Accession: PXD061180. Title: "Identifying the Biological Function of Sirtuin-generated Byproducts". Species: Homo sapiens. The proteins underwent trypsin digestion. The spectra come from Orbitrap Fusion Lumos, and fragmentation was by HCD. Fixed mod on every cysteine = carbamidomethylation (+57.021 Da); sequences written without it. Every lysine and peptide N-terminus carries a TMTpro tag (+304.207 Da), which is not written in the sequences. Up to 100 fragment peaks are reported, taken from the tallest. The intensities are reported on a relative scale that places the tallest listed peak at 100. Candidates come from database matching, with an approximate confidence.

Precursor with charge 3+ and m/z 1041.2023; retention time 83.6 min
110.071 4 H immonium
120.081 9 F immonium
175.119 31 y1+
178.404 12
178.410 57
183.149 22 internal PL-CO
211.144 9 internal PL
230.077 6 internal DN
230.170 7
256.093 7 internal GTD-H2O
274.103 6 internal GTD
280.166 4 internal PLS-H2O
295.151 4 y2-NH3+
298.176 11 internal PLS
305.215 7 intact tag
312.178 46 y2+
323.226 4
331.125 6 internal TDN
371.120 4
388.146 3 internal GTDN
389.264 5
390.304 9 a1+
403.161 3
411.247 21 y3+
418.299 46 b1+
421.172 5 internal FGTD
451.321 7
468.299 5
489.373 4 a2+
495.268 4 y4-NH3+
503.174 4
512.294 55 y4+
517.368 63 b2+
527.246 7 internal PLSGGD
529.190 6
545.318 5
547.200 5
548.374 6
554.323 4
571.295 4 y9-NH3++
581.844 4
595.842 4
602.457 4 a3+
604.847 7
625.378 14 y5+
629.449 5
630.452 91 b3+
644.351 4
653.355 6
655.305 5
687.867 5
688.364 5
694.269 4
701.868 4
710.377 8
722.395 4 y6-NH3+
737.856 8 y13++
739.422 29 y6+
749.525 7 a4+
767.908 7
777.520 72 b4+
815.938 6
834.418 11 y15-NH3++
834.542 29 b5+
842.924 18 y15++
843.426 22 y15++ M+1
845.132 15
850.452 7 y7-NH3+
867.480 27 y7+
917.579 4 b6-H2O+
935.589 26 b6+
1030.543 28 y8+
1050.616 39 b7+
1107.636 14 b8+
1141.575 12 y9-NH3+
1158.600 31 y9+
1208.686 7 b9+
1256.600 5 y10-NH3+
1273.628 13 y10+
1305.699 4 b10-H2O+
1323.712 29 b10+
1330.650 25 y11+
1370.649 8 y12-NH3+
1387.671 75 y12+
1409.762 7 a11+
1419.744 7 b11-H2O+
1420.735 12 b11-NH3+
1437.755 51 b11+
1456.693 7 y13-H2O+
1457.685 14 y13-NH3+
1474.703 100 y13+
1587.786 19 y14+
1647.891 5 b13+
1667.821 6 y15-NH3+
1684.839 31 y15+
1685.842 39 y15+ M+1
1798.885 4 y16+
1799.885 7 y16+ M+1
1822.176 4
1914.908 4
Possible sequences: {"LVLFGTDGTDNPLSGGDQYQNITVHR": "near certain, 99%"}
Monoisotopic mass: 3120.5801 Da
Error: +1.6 ppm
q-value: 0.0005
Source protein: X-ray repair cross-complementing protein 5 (XRCC5, P13010)
Neutral mass: 3120.585 Da